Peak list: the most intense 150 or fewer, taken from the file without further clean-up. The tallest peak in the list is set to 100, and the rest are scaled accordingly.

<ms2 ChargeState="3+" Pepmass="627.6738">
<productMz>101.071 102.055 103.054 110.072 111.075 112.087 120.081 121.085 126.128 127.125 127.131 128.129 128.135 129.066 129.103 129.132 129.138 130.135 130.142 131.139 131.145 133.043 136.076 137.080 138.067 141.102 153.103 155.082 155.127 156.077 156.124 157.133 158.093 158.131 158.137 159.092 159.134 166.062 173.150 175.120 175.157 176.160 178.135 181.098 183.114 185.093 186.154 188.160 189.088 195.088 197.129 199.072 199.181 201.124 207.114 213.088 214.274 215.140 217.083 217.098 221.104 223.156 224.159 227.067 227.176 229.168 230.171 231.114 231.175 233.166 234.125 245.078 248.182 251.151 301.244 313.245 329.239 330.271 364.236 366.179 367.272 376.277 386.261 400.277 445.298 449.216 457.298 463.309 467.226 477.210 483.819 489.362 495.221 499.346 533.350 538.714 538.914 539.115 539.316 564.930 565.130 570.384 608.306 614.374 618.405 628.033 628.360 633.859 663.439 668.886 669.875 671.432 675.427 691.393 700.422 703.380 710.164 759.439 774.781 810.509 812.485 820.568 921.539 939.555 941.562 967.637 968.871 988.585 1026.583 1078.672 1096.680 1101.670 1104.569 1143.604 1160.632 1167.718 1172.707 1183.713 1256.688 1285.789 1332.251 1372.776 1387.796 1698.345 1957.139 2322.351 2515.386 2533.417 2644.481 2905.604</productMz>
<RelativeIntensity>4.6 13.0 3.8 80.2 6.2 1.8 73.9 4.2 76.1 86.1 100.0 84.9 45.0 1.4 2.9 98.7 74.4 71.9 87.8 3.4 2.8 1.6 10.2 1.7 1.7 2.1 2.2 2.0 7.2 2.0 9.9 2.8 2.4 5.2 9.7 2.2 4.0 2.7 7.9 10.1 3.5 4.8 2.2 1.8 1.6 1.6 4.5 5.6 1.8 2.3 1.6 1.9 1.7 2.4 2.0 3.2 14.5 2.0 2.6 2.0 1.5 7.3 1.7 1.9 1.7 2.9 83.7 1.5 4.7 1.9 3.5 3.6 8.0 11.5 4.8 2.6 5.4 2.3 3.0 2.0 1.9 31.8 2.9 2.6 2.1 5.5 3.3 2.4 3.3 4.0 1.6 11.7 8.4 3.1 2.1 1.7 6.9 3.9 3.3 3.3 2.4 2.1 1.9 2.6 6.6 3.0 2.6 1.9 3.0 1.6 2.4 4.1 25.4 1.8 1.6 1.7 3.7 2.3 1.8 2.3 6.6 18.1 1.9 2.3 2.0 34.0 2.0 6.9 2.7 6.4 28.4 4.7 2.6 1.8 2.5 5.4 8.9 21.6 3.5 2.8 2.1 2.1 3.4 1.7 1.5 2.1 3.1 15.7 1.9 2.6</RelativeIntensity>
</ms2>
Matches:
1) EDLHILFSNHGEIK(tmt) (secure)
Mods: a TMT 6/10/11-plex tag on K14
Elemental formula: C82[13C]4H134N21[15N]O25
Calculated monoisotopic mass: 1879.9995 Da
Intensity explained: 69%
Backbone bonds with an ion: 9 of 13
Species: Homo sapiens
Measured neutral mass: 1880.000 Da
Order not fixed by the main ion series: E1-D2, L3-H4, F7-N9
Peaks accounted for: 127.131 = reporter; 129.132 = reporter; 130.142 = reporter; 127.125 = reporter; 128.129 = reporter; 230.171 = whole tag; 110.072 = imm H; 126.128 = reporter; 129.138 = reporter; 120.081 = imm F; 130.135 = reporter; 128.135 = reporter; 376.277 = y1; 675.427 = y4; 102.055 = a1; 489.362 = y2; 495.221 = b4; 618.405 = y3; 812.485 = y5; 111.075 = imm H M+1; 231.175 = whole tag M+1; 121.085 = imm F M+1; 477.210 = b4-H2O; 245.078 = b2; 1256.688 = y9-NH3; 131.139 = reporter; 467.226 = a4; 364.236 = int(LHI); 131.145 = reporter; 217.083 = a2; 1160.632 = y8; 366.179 = int(DLH); 227.067 = b2-H2O; 608.306 = b5; 1143.604 = y8-NH3; 703.380 = b6-H2O

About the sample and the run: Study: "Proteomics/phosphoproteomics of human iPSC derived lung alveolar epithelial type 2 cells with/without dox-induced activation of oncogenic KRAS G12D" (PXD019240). Source organism: Homo sapiens. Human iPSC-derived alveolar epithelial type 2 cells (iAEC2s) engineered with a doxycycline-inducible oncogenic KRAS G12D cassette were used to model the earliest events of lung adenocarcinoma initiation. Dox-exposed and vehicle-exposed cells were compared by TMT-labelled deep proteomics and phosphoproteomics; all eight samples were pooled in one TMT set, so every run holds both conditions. Sample conditions: strain: iPSC line with NKX2-1 GFP and SFTPC tdTomato reporters; material: iPSC-derived alveolar epithelial type 2 cells; genotype: doxycycline-inducible KRAS G12D in AAVS1; extract: whole proteome; tmt mix: doxycycline vs vehicle. The proteins were cleaved with trypsin. The mass spectrometer used for acquisition was Q Exactive HF-X. Fragment peaks have been charge-reduced to 1+ wherever their charge could be determined.